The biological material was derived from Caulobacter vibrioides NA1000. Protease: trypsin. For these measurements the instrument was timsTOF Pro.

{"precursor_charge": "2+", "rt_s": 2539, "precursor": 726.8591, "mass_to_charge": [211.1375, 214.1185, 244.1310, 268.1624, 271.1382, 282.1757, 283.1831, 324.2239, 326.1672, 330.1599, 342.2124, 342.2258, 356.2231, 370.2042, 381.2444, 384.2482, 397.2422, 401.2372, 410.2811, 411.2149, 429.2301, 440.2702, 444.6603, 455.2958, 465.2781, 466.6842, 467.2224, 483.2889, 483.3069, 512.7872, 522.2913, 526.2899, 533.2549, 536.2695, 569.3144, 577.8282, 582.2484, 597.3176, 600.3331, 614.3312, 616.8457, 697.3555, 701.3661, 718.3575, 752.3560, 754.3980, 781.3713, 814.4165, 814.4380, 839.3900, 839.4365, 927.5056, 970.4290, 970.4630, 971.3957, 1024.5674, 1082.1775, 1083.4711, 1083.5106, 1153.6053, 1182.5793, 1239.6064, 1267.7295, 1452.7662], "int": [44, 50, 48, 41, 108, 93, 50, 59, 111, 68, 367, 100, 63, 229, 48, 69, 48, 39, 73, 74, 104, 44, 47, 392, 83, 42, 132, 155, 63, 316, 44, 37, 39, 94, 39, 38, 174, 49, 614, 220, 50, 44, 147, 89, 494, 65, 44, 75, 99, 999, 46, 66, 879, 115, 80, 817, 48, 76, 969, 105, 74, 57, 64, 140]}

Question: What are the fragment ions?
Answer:
y_3+ +YER 467.2224
y_4+ +D 582.2484
y_6+ +GL 752.3560
y_7+ +S 839.3900
y_8+ +M 970.4290
y_9+ +L 1083.5106
y_10+ +V 1182.5793
y_11+ +G 1239.6064
b_3+ +GGV 214.1185
b_4+ +G 271.1382
b_5+ +V 370.2042
b_6+ +L 483.2889
b_7+ +M 614.3312
b_8+ +S 701.3661
y_9-H2O++ 533.2549
b_6-H2O+ 465.2781
a_5+ 342.2124
a_6+ 455.2958
p-NH3++ 718.3575

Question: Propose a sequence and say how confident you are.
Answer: GGVGVLMSGLDYER - confident, 99%

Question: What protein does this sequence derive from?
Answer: Isovaleryl-CoA dehydrogenase, mitochondrial (CCNA_02254, A0A0H3C9D3), residues 236 to 249.

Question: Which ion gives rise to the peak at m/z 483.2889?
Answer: That's b_6+ at m/z 483.2889, in other words the first 6 residues (GGVGVL), charge 1+.